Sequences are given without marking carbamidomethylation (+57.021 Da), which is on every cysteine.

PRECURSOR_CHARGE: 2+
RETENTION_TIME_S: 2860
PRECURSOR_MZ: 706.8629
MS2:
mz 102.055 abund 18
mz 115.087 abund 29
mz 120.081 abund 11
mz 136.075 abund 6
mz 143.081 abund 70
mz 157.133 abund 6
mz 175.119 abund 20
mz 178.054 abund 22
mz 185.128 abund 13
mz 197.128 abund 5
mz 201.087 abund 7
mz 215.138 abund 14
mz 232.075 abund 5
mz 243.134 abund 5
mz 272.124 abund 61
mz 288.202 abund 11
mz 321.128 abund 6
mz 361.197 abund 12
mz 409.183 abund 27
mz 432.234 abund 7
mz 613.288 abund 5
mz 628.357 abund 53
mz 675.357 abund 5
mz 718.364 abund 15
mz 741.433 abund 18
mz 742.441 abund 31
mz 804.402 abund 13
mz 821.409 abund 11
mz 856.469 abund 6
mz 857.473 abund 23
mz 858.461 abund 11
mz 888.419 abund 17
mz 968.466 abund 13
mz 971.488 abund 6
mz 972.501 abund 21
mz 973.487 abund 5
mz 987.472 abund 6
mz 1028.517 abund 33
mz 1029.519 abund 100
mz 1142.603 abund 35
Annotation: 175.119 -> y1, 361.197 -> y2, 432.234 -> y3, 628.357 -> y5, 741.433 -> y6, 856.469 -> y7, 971.488 -> y8, 1028.517 -> y9, 143.081 -> b2, 272.124 -> b3, 115.087 -> a2, 197.128 -> int PV, 201.087 -> int AE, 215.138 -> int EL-CO, 243.134 -> int EL, 102.055 -> immonium E
Leading candidate: AAELGDDLPVAWR (0.99)
Modified residues: none
Calculated mass: 1411.7096 Da
Mass error: +1.2 ppm
Backbone bonds with an ion: 10 of 12
Protein match: Magnesium chelatase subunit ChlI (RAM_25115, A0A9R0NZH4)
Observed mass: 1411.711 Da
Order not fixed by the main ion series: P9-V10

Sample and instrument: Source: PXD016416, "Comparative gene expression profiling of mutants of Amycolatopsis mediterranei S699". organism=Amycolatopsis mediterranei S699. Sample conditions: material: cells. Cleavage enzyme: trypsin. Measurements were performed with Q Exactive as the instrument.